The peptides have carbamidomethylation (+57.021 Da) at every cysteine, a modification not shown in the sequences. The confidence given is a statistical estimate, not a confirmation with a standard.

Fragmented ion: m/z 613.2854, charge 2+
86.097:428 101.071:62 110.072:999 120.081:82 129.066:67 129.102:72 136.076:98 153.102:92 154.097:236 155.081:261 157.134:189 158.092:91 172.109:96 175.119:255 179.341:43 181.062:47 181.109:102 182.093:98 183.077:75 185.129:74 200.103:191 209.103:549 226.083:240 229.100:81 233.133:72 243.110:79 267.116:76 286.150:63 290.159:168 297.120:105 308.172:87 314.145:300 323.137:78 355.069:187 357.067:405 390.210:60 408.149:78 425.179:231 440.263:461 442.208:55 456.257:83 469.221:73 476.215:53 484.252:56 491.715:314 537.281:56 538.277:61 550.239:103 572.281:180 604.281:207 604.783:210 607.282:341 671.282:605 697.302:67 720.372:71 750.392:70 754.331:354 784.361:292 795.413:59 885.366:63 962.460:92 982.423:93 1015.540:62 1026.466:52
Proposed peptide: QANQISDM[Oxidation]FR
Match probability: 99%
Formula: C50H80N16O18S; Monoisotopic mass: 1224.5557 Da; Error: +0.4 ppm; Share of listed intensity explained: 38%; Bond coverage: 6 of 9; Observed mass: 1224.556 Da; Residues whose order the peaks leave open: Q1-A2, S6-D7, M8-F9
Peak identities:
86.097 428 imm(L/I)
101.071 62 a_1
110.072 999 ?
120.081 82 imm(F)
129.066 67 ?
129.102 72 ?
136.076 98 ?
153.102 92 ?
154.097 236 ?
155.081 261 ?
157.134 189 ?
158.092 91 y_1-NH3
172.109 96 a_2
175.119 255 y_1
179.341 43 ?
181.062 47 ?
181.109 102 ?
182.093 98 b_2-H2O
183.077 75 b_2-NH3
185.129 74 ?
200.103 191 b_2
209.103 549 ?
226.083 240 ?
229.100 81 ?
233.133 72 ?
243.110 79 ?
267.116 76 ?
286.150 63 a_3
290.159 168 ?
297.120 105 b_3-NH3
308.172 87 ?
314.145 300 b_3
323.137 78 ?
355.069 187 ?
357.067 405 ?
390.210 60 ?
408.149 78 ?
425.179 231 b_4-NH3
440.263 461 ?
442.208 55 b_4
456.257 83 ?
469.221 73 y_3
476.215 53 ?
484.252 56 ?
491.715 314 ?
537.281 56 b_5-H2O
538.277 61 ?
550.239 103 ?
572.281 180 ?
604.281 207 prec-H2O++
604.783 210 prec-H2O++ isotope
607.282 341 y_5-CH4SO
671.282 605 y_5
697.302 67 ?
720.372 71 y_6-CH4SO
750.392 70 ?
754.331 354 ?
784.361 292 y_6
795.413 59 ?
885.366 63 ?
962.460 92 ?
982.423 93 ?
1015.540 62 ?
1026.466 52 y_8

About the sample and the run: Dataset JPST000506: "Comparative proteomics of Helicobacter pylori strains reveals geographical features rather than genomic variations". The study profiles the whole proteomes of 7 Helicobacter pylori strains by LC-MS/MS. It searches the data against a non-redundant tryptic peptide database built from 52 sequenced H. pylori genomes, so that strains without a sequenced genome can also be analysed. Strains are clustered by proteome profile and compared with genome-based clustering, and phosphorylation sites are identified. Recorded for this sample: organism: Helicobacter pylori. Protease: trypsin.